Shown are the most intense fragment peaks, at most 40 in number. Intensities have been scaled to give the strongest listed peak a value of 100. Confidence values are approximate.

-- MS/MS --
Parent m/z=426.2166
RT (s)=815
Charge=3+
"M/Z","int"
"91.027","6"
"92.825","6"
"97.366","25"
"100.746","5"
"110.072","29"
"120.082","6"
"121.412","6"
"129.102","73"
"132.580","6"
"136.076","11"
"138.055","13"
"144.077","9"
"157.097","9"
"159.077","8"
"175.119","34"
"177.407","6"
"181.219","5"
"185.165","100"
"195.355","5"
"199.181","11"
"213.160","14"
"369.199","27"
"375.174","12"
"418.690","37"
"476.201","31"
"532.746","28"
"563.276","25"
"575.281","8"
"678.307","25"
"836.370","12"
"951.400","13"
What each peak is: {"y1+ +R": 175.119, "y3+ +GH": 369.199, "y5+ +GH": 563.276, "y6+ +D": 678.307, "y7++ +A": 375.174, "y8+ +S": 836.370, "y8++": 418.690, "y9+ +D": 951.400, "y9++": 476.201, "y10++ +I": 532.746, "b2+ +VI": 213.160, "a2+": 185.165, "internal-SA": 159.077, "H immonium": 110.072}
First choice: VIIDSADGHGHR - 99%
PTMs: none
Monoisotopic mass: 1275.6320 Da
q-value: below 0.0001
Source protein: Citramalate synthase (Pden_4062, A1B9D4)
Residues: 495-506
Precursor neutral mass: 1275.628 Da
Order not shown by the fragments: V1-I2, G8-H9, G10-H11

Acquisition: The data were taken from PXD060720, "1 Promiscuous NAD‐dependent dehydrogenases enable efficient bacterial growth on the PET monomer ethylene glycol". The specimen is from Paracoccus denitrificans SD1. Sample conditions: material: cells. The digesting enzyme was trypsin. The instrument was Orbitrap Exploris 480, and the fragmentation method was HCD.